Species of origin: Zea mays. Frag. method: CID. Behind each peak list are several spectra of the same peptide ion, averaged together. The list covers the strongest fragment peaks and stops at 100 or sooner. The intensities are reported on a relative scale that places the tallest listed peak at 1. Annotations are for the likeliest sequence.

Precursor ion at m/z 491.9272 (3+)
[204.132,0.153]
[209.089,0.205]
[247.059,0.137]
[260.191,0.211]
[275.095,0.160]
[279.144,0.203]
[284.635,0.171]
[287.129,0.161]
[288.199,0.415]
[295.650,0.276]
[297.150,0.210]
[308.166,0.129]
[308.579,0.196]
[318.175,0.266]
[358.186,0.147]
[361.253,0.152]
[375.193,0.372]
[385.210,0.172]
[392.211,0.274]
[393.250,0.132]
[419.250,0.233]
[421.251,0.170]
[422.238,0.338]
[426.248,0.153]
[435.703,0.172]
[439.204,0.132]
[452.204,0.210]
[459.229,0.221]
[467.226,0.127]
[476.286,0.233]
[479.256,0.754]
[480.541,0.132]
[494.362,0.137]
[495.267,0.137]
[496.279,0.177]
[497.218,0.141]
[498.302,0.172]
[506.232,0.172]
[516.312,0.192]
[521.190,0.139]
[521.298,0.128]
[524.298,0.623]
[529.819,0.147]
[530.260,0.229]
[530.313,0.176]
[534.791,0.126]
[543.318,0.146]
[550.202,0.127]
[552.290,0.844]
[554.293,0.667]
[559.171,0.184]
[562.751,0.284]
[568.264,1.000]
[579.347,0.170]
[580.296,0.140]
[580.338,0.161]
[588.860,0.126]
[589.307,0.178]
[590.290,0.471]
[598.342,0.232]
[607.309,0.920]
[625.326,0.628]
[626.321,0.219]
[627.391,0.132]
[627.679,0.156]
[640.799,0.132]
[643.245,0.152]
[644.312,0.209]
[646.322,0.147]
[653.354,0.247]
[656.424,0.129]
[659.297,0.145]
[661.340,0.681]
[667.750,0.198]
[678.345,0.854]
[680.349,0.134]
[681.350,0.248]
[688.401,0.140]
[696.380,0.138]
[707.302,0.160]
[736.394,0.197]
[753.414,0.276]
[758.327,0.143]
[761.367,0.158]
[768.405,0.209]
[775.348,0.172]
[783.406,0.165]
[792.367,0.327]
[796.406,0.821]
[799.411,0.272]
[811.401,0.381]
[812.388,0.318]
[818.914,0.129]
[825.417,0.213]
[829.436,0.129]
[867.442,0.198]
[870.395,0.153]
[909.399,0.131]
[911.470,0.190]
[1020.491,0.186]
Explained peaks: y2 +GK = 204.132 | y4 +AF = 422.238 | y5 +G = 479.256 | y6 +Q = 607.309 | y7 +A = 678.345 | y8 +F = 825.417 | b4 = 421.251 | b5 +M = 552.290 | b7 +PF = 796.406 | b8 +A = 867.442 | y6-NH3 = 590.290 | y6-NH3++ = 295.650 | a5 = 524.298 | a7 = 768.405 | HLG internal = 308.166 | HLGM internal = 439.204
Top candidate: LHLGMPFAQGAFGK
Probability correct: 99%
Alternatives: n/a
Modified residues: none